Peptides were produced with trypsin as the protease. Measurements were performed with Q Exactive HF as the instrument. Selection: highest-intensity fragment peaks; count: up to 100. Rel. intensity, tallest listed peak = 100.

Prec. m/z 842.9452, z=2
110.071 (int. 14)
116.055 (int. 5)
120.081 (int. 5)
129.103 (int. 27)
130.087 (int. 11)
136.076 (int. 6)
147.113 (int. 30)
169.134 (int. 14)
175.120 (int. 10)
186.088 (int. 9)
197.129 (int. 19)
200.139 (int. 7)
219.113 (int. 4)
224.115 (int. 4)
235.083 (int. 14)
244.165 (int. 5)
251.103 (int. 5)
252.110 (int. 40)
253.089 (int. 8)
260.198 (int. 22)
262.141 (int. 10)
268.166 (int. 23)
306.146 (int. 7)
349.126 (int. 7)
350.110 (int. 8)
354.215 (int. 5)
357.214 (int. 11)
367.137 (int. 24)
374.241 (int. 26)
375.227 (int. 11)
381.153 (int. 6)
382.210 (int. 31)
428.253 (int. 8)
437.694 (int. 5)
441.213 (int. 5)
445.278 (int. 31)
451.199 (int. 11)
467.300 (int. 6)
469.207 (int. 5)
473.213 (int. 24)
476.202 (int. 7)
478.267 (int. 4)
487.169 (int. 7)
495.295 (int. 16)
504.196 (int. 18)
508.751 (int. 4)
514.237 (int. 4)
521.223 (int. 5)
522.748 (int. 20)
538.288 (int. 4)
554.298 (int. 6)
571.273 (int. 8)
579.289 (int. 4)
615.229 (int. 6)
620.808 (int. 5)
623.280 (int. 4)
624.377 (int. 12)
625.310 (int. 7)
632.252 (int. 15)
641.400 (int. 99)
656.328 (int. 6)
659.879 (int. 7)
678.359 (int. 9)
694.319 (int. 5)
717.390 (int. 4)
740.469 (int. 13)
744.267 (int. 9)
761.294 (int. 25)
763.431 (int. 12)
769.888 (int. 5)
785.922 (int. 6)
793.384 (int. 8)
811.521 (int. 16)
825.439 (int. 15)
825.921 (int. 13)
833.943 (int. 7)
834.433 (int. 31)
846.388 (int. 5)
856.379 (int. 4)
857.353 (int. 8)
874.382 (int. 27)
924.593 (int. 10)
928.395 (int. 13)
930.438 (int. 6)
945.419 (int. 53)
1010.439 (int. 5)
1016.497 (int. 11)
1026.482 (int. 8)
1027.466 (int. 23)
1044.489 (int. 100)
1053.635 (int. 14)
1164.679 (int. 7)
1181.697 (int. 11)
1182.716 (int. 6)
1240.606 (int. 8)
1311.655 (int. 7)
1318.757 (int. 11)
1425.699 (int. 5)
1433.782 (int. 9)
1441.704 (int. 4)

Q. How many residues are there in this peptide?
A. Length: 15 residues.

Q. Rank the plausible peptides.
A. NHDHQEIAVPVANLK
Estimated probability: 99%

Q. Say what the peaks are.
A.
imm H	110.071
y1-H2O	129.103
y1-NH3	130.087
y1	147.113
int. VP-CO	169.134
int. AN	186.088
int. VP	197.129
a2	224.115
b2-NH3	235.083
b2	252.110
y2	260.198
int. AVP	268.166
b3-H2O	349.126
b3-NH3	350.110
y3-NH3	357.214
b3	367.137
y3	374.241
int. DHQ	381.153
int. PVAN	382.210
y4-NH3	428.253
b7++	437.694
y4	445.278
b8++	473.213
a4	476.202
b4-NH3	487.169
int. PVANL	495.295
b4	504.196
b9-NH3++	514.237
b9++	522.748
b10++	571.273
b5-NH3	615.229
b11++	620.808
y6-NH3	624.377
b5	632.252
y6	641.400
b12++	656.328
y12++	659.879
y13++	717.390
y7	740.469
b6-NH3	744.267
b6	761.294
b14++	769.888
y14++	785.922
precursor-H2O++	833.943
precursor-NH3++	834.433
a7	846.388
b7-H2O	856.379
b7-NH3	857.353
b7	874.382
y9	924.593
b8-NH3	928.395
b8	945.419
a9	1016.497
b9-H2O	1026.482
b9-NH3	1027.466
b9	1044.489
y10	1053.635
y11	1181.697
b11	1240.606
b12	1311.655
y12	1318.757
b13	1425.699
y13	1433.782

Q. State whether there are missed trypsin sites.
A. No site was missed.